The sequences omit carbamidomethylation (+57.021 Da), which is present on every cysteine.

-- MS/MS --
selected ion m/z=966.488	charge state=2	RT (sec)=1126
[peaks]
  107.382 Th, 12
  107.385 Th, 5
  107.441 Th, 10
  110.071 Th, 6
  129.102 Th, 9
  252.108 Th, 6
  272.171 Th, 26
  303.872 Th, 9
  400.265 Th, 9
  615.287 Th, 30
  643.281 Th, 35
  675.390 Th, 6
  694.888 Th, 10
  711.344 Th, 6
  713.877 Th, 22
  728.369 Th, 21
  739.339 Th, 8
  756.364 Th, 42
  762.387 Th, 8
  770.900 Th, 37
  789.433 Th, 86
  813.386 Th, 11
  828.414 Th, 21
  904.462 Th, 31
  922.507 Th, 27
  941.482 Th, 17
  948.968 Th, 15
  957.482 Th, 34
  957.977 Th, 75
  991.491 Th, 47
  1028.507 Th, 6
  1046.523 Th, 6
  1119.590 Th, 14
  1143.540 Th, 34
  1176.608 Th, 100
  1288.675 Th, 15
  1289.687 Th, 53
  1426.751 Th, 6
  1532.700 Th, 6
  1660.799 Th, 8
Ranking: {"LYDNHLGKSN(+0.98)NFQKPR": "99%"}
Modifications: deamidation on N10
Bonds covered: 12 of 15
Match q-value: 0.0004
Source protein: Myosin-6 (MYH6, P13533)
Residues: 553-568
Fragment assignments:
  110.071 Imm-H
  252.108 internal NH
  272.171 y2
  400.265 y3
  615.287 a5
  643.281 b5
  675.390 y5
  713.877 y12++
  728.369 a6
  739.339 b6-NH3
  756.364 b6
  762.387 y13-NH3++
  770.900 y13++
  789.433 y6
  813.386 b7
  828.414 y14++
  904.462 y7
  941.482 b8
  957.482 precursor-H2O++
  957.977 precursor-NH3++
  991.491 y8
  1028.507 b9
  1119.590 y9
  1143.540 b10
  1176.608 y10
  1289.687 y11
  1426.751 y12
  1532.700 b13
  1660.799 b14

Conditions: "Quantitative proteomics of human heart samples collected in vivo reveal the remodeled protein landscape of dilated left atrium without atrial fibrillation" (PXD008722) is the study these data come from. The sample derives from Homo sapiens. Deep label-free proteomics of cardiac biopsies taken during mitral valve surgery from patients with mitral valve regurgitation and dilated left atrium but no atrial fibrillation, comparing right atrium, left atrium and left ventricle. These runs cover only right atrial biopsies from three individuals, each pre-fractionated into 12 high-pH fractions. Sample conditions: material: right atrium biopsy; clinical group: mitral valve regurgitation; fraction: 3. Digestion protease: trypsin. Acquired on Q Exactive with HCD.